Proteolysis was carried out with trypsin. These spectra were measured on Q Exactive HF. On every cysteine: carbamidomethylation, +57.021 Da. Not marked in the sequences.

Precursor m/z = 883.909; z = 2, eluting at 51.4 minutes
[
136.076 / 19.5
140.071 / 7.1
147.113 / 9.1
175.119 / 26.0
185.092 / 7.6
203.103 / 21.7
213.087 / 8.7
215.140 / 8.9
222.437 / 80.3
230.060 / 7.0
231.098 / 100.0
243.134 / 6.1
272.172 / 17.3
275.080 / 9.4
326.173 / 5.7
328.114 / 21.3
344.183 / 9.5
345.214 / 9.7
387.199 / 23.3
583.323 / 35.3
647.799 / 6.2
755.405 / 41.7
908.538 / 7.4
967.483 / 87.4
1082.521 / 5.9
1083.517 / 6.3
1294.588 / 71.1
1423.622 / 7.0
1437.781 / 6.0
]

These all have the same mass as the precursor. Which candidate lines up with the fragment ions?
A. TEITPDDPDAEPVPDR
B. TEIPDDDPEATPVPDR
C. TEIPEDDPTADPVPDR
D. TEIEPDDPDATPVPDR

D, TEIEPDDPDATPVPDR. The number of matched b and y ions is 6 for A, 7 for B, 8 for C and 11 for D.

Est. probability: 99%
Marked peaks: {"231.10": "b2", "967.48": "y9", "1294.59": "y12", "755.41": "y7", "583.32": "y5", "175.12": "y1", "387.20": "y3", "203.10": "a2", "328.11": "int. PDD", "344.18": "b3", "215.14": "int. EI-CO", "213.09": "b2-H2O", "1423.62": "y13", "1083.52": "y10 M+1", "647.80": "y12²⁺", "243.13": "int. EI", "1082.52": "y10", "326.17": "b3-H2O"}